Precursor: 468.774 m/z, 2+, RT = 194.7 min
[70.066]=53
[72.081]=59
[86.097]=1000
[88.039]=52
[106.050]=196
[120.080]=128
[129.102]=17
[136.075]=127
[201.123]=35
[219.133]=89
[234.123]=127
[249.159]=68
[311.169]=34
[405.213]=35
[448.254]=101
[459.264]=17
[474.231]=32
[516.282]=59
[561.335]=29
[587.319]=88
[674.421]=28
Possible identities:
#1 YLGAISILS (prob. 90%)
Modifications: none | Monoisotopic mass: 935.5328 Da | Source protein: tRNA dimethylallyltransferase (miaA, Q88DD2) | Position in protein: 315-323 | Species: Pseudomonas putida | Precursor neutral mass: 935.533 Da | Residues the ladder does not order: Y1-A4, I5-I7
Labelled peaks: imm. L/I at 86.097, y1-H2O+ at 88.039, y1+ at 106.050, imm. Y at 136.075, y2-H2O+ at 201.123, y2+ at 219.133, a2+ at 249.159, b4+ at 405.213, b6-H2O+ at 587.319

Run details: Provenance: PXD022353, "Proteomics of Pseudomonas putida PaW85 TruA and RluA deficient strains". Organism(s): Pseudomonas putida KT2440. Recorded for this sample: strain: PaW85 (KT2440 isogenic); material: whole cells; genotype: rluA deletion; medium: M9 glucose + casamino acids; time: mid-log phase. Peptides were produced with trypsin as the protease. MS instrument: LTQ Orbitrap XL.